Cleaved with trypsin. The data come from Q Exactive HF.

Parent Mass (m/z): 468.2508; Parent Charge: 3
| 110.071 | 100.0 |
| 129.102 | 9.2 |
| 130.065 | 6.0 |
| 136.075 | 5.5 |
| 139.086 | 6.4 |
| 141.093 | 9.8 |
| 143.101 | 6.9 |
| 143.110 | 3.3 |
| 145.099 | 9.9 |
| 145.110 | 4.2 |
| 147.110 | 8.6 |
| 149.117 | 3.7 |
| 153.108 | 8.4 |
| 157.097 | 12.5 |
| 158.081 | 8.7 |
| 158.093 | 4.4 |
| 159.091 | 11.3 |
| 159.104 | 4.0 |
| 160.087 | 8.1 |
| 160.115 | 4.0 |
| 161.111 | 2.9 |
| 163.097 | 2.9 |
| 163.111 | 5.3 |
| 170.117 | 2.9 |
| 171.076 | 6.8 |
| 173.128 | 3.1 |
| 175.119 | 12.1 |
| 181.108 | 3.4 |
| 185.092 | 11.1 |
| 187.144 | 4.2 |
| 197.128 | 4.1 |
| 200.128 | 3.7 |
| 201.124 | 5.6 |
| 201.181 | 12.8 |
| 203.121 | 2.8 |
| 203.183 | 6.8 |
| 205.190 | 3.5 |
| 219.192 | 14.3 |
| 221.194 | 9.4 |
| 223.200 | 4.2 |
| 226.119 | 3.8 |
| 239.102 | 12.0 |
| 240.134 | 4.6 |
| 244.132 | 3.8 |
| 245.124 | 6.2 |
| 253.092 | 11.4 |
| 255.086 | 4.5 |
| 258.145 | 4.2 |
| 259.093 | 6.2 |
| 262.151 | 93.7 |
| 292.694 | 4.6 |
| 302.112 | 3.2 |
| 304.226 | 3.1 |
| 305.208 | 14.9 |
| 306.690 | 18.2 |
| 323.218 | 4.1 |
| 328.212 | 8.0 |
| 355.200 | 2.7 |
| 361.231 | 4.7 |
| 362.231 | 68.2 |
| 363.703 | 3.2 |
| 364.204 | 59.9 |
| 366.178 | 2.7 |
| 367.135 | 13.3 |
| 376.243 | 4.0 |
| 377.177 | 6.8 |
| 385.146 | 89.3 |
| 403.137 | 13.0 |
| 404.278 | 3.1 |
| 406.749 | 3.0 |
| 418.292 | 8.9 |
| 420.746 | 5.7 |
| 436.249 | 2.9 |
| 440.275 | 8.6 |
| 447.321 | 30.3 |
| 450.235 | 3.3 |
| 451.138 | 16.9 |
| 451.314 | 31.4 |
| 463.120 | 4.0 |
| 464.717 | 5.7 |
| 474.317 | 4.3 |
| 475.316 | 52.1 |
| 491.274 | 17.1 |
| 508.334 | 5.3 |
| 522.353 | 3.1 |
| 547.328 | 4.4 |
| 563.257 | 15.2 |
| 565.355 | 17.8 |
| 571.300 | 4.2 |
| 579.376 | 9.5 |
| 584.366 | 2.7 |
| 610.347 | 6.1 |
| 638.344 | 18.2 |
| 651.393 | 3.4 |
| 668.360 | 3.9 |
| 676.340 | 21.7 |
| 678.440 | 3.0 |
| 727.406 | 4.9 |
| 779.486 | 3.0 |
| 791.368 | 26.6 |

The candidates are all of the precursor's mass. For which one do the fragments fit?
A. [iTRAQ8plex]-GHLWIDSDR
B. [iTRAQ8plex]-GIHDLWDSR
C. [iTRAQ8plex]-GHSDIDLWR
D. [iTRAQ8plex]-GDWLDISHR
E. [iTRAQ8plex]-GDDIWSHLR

B, [iTRAQ8plex]-GIHDLWDSR. Count the b and y ions that match: 5 for A, 14 for B, 2 for C, 2 for D and 2 for E.

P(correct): 0.99
Peaks accounted for:
* 175.12 = y_1
* 262.15 = y_2
* 377.18 = y_3
* 563.26 = y_4
* 676.34 = y_5
* 791.37 = y_6
* 464.72 = y_7++
* 362.23 = b_1
* 475.32 = b_2
* 306.69 = b_3++
* 727.41 = b_4
* 364.20 = b_4++
* 420.75 = b_5++
* 571.30 = b_7++
* 158.09 = y_1-NH3
* 245.12 = y_2-NH3
* 355.20 = b_4-H2O++
* 447.32 = a_2
* 253.09 = int(HD)
* 302.11 = int(WD)
* 366.18 = int(IHD)
* 110.07 = Imm-H
* 159.09 = Imm-W